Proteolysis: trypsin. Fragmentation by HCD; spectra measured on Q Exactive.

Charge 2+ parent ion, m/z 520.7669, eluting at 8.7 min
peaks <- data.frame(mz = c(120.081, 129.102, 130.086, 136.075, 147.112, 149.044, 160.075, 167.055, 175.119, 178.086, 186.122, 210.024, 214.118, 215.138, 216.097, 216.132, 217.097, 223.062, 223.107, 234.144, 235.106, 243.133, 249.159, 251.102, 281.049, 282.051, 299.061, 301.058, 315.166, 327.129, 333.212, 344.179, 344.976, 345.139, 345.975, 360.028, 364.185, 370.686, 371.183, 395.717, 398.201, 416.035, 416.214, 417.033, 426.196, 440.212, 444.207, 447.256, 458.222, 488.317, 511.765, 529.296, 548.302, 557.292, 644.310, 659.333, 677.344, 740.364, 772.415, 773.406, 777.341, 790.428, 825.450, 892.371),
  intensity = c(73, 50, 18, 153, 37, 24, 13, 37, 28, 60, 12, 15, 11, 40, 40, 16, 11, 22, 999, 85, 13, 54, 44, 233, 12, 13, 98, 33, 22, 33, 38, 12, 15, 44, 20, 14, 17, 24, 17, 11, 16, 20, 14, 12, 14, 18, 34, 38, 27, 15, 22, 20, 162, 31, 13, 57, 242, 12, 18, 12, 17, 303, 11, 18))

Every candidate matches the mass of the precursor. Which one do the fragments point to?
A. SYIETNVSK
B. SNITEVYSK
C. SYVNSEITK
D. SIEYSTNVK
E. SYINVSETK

A, sequence SYIETNVSK.

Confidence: almost certain, 99%
Peak labels:
- 129.102: y1-H2O
- 130.086: y1-NH3
- 136.075: imm(Y)
- 147.112: y1
- 186.122: internal-NV-CO
- 214.118: internal-NV
- 215.138: internal-IE-CO
- 216.097: internal-TN
- 216.132: y2-H2O
- 223.107: a2
- 234.144: y2
- 243.133: internal-IE
- 251.102: b2
- 315.166: internal-TNV
- 327.129: internal-ETN-H2O
- 333.212: y3
- 344.179: internal-IET
- 345.139: internal-ETN
- 364.185: b3
- 395.717: y7²⁺
- 444.207: internal-ETNV
- 447.256: y4
- 458.222: internal-IETN
- 548.302: y5
- 659.333: y6-H2O
- 677.344: y6
- 772.415: y7-H2O
- 773.406: y7-NH3
- 790.428: y7